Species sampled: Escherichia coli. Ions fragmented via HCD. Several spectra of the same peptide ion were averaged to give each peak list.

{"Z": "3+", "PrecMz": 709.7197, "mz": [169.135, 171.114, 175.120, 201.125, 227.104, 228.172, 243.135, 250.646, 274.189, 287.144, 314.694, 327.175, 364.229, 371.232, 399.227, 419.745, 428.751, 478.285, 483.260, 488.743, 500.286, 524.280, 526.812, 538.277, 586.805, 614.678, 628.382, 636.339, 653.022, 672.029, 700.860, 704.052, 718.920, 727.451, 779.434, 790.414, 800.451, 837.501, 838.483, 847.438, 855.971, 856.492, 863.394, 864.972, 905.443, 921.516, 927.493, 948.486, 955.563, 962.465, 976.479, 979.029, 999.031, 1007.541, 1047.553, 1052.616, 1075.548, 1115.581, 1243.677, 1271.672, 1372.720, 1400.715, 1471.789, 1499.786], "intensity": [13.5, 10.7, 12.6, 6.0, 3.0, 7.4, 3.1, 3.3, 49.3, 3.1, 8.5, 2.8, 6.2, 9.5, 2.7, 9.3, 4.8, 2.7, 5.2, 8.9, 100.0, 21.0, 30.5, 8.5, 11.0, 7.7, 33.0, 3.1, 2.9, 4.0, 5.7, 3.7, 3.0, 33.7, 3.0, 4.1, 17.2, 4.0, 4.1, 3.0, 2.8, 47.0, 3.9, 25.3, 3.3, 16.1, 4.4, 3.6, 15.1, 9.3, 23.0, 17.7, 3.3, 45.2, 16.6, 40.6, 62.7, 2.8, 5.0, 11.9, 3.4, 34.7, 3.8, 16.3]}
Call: LGDIEYREVPVEVKPEVR [99%]
Mods: none; Molecular formula: C95H155N25O30; From protein: Autonomous glycyl radical cofactor (grcA, P68066); Residues: 49-66; Taxon: Escherichia coli
Fragment ions: 171.114 [b(2)], 175.120 [y(1)], 227.104 [internal-PE], 228.172 [internal-VK], 243.135 [internal-IE], 250.646 [y(4)^2+], 274.189 [y(2)], 314.694 [y(5)^2+], 364.229 [y(6)^2+], 371.232 [a(4)], 399.227 [b(4)], 419.745 [y(7)-H2O^2+], 428.751 [y(7)^2+], 478.285 [y(8)^2+], 483.260 [y(4)-NH3], 488.743 [b(8)^2+], 500.286 [y(4)], 526.812 [y(9)^2+], 538.277 [b(9)^2+], 586.805 [b(10)^2+], 614.678 [y(15)^3+], 628.382 [y(5)], 636.339 [b(11)^2+], 653.022 [y(16)^3+], 672.029 [y(17)^3+], 700.860 [b(12)^2+], 704.052 [prec-NH3^3+], 718.920 [y(12)^2+], 727.451 [y(6)], 800.451 [y(13)^2+], 838.483 [y(7)-H2O], 847.438 [b(7)], 855.971 [y(14)-H2O^2+], 856.492 [y(7)], 864.972 [y(14)^2+], 921.516 [y(15)^2+], 927.493 [b(16)^2+], 948.486 [a(8)], 955.563 [y(8)], 976.479 [b(8)], 979.029 [y(16)^2+], 999.031 [y(17)-NH3^2+], 1007.541 [y(17)^2+], 1047.553 [a(9)], 1052.616 [y(9)], 1075.548 [b(9)], 1243.677 [a(11)], 1271.672 [b(11)], 1372.720 [a(12)], 1400.715 [b(12)], 1471.789 [a(13)], 1499.786 [b(13)]